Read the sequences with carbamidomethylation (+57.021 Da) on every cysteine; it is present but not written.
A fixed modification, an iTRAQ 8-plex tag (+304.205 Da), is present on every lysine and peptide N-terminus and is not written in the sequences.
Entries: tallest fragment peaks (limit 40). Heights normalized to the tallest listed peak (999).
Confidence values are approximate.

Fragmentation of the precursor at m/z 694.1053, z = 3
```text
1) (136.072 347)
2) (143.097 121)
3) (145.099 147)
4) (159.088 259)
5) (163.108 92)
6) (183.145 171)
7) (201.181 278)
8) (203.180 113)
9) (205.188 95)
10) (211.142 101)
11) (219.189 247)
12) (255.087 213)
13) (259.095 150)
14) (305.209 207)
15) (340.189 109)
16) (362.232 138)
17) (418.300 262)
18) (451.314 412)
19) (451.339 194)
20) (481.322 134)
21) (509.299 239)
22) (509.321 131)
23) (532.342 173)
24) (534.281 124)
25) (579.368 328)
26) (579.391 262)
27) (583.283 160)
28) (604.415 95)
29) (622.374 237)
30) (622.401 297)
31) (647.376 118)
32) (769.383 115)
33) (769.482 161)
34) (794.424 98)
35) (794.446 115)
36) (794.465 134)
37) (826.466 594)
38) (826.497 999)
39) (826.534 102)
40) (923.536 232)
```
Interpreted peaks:
305.209 → tag ion
362.232 → b(1)
451.314 → y(1)
509.299 → b(2)
579.368 → y(3)
579.391 → y(9)^2
622.374 → b(3)
826.466 → b(5)
923.536 → b(6)
Candidate: GFIFGPPIALAIGAK
Reliability: good
Molecular formula: C87[13C]14H162N22[15N]2O22
Calculated mass: 2079.2706 Da
Intensity explained: 31%
Cleavages seen: 7 of 14
Order not fixed by the main ion series: F4-G5, P7-I12, G13-A14

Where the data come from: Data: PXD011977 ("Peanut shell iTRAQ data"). The biological source of the sample is Arachis hypogaea. Conditions of this sample: run type: fraction series; material: shell; extract: high-pH reversed-phase peptide fraction; itraq channels: mixed treatment conditions. Digestion protease: trypsin. For these measurements the instrument was TripleTOF 5600.